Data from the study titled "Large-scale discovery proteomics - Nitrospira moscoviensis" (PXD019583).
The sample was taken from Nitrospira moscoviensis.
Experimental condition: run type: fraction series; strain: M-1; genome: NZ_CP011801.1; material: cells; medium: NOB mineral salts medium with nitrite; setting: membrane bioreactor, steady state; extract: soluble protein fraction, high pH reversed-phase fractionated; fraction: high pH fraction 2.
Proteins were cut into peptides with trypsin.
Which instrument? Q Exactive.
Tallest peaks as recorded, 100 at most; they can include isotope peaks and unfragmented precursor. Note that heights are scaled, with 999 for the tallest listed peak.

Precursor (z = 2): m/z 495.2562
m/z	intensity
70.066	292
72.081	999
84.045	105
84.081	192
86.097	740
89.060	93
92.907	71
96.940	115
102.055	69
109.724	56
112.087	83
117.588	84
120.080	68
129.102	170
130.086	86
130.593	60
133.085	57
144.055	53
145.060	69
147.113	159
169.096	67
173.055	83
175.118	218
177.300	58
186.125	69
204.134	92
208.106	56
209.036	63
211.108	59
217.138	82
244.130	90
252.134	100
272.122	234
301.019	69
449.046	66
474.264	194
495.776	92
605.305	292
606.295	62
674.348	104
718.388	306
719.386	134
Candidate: DGVLMEVAR 0.99
PTMs: none; Elemental formula: C41H72N12O14S; Precursor error: -3.4 ppm; Bonds covered: 5 of 8; Order taken from the database: D1-G2, E6-A8
Assigned peaks: V immonium 72.081; E-H2O immonium 84.045; L/I immonium 86.097; E immonium 102.055; R-NH3 immonium 112.087; a2 145.060; b2 173.055; y1 175.118; a3 244.130; b3 272.122; y4 474.264; y5 605.305; y6 718.388; y6 isotope 719.386